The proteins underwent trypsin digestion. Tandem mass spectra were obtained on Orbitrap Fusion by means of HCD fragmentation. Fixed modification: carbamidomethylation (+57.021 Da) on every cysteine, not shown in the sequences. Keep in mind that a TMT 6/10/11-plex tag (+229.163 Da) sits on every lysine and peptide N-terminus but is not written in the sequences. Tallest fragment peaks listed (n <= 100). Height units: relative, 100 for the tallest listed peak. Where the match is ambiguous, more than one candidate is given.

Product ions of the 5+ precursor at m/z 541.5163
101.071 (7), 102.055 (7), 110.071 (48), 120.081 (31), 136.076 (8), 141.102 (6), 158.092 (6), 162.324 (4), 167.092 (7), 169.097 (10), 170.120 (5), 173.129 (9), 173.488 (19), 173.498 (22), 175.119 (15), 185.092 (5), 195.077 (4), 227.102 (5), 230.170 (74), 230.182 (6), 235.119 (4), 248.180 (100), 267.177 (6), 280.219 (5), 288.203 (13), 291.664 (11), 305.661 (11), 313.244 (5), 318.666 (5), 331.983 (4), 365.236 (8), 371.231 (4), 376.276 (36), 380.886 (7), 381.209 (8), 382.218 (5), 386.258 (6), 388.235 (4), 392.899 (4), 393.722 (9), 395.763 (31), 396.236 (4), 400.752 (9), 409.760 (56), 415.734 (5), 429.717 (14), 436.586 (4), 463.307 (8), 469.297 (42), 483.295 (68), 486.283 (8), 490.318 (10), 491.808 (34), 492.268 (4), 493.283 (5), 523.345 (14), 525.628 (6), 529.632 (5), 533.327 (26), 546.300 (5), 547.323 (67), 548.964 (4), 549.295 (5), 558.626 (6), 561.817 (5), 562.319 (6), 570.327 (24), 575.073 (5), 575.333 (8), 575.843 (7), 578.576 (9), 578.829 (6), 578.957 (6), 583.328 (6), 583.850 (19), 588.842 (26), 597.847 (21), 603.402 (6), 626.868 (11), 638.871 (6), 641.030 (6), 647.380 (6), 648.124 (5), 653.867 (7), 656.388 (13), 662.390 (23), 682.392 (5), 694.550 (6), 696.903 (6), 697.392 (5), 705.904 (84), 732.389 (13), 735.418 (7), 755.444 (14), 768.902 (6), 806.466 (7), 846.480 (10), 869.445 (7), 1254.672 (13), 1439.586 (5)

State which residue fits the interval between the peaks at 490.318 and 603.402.
Delta = 113.084; match: leucine or isoleucine (L/I) (residue mass 113.084).

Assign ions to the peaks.
705.90 is y(10)(2+), 230.17 is cleaved tag, 483.30 is b(5)(2+), 547.32 is b(6)(2+), 409.76 is b(4)(2+), 110.07 is imm. H, 376.28 is y(1), 120.08 is imm. F, 588.84 is b(7)-H2O(2+), 570.33 is y(7)(2+), 662.39 is y(9)(2+), 597.85 is b(7)(2+), 755.44 is y(11)(2+), 626.87 is y(8)(2+), 490.32 is y(2), 846.48 is y(5), 400.75 is b(4)-H2O(2+), 101.07 is imm. Q, 102.06 is imm. E, 603.40 is y(3), 562.32 is y(7)-NH3(2+) iso1, 647.38 is b(8)(2+), 696.90 is y(10)-H2O(2+), 638.87 is b(8)-NH3(2+), 493.28 is y(6)-NH3(2+), 561.82 is y(7)-NH3(2+), 697.39 is y(10)-NH3(2+), 371.23 is int(VSAL)

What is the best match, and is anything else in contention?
{"KGSSFQTVSALHRENLNK": "99%"}

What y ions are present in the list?
y1, y2, y3, y5, y7, y8, y9, y10 and y11.

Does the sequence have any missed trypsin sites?
2 altogether: after K1 and R13.